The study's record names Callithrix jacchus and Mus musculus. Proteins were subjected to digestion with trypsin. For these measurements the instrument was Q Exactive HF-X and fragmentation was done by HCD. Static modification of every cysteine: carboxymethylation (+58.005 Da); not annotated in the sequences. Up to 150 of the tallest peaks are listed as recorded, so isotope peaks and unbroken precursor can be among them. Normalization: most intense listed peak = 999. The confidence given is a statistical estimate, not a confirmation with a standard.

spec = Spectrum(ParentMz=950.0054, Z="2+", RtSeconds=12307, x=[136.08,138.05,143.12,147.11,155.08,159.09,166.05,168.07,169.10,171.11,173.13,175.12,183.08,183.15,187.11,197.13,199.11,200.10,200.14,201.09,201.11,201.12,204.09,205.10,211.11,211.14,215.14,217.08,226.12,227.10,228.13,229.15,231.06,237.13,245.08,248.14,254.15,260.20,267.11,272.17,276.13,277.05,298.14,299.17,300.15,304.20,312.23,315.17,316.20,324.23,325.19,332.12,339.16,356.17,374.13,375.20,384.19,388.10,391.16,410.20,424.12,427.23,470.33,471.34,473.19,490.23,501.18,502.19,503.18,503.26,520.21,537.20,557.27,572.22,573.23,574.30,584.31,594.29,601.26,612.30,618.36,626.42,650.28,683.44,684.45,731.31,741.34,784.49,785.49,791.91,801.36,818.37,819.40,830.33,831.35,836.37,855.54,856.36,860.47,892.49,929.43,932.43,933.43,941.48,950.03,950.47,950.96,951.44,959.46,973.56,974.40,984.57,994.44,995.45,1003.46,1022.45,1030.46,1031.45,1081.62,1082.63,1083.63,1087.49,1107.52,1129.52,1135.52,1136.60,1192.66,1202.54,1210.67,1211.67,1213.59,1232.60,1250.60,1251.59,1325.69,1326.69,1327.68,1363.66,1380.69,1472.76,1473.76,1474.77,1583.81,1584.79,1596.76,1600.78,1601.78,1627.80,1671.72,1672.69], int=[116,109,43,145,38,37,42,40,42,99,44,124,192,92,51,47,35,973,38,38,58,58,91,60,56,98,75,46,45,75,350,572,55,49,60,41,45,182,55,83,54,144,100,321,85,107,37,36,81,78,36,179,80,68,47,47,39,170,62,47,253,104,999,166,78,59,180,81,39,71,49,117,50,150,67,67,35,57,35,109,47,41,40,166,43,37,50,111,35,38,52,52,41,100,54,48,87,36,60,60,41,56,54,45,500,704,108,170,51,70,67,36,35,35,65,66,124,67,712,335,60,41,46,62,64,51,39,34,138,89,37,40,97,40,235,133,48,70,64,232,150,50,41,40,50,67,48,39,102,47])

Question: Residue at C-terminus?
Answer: It is lysine (K).

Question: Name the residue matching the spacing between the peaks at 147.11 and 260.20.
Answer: Spacing 113.09 -> leucine or isoleucine (L/I), residue mass 113.08.

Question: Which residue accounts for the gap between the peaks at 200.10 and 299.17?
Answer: The observed gap, 99.07, agrees with the residue mass of valine (V), 99.07.

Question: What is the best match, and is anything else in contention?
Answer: AQVQFDEPEATGGVPILK
Posterior probability: 90%

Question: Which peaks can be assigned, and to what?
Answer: y1 = 147.11, b2-NH3 = 183.08, int(PI-CO) = 183.15, int(VP) = 197.13, int(EP-CO) = 199.11, b2 = 200.10, int(QV-CO) = 200.14, int(EA) = 201.09, b2 isotope = 201.11, int(PI) = 211.14, int(DE-CO) = 217.08, int(EP) = 227.10, int(QV) = 228.13, int(DE) = 245.08, int(QF-CO) = 248.14, int(GVP) = 254.15, y2 = 260.20, int(QF) = 276.13, int(PEA) = 298.14, b3 = 299.17, int(TGGV) = 315.17, int(PIL) = 324.23, int(VQF) = 375.20, int(QFD) = 391.16, b4-NH3 = 410.20, b4 = 427.23, y4 = 470.33, y4 isotope = 471.34, int(VQFD) = 490.23, int(QVQF) = 503.26, int(QFDE) = 520.21, b5-NH3 = 557.27, y6 = 626.42, y7 = 683.44, y7 isotope = 684.45, y8 = 784.49, y8 isotope = 785.49, y15-H2O^2+ = 791.91, b7 = 818.37, precursor-NH3^2+ = 941.48, y10 = 984.57, y11 = 1081.62, y11 isotope = 1082.63, y11 2nd isotope = 1083.63, y12-H2O = 1192.66, y12 = 1210.67, y12 isotope = 1211.67, y13 = 1325.69, y13 isotope = 1326.69, y14 = 1472.76, y14 isotope = 1473.76, y14 2nd isotope = 1474.77

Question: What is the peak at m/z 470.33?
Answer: That peak, m/z 470.33, is y4: the last 4 residues (PILK), charge 1+.

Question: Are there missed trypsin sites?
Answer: Count: 0.

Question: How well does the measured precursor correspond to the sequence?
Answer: The mass error is +9.3 ppm, as the calculated m/z is 949.9965.

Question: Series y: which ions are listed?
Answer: y1, y2, y4, y6, y7, y8, y10, y11, y12, y13 and y14.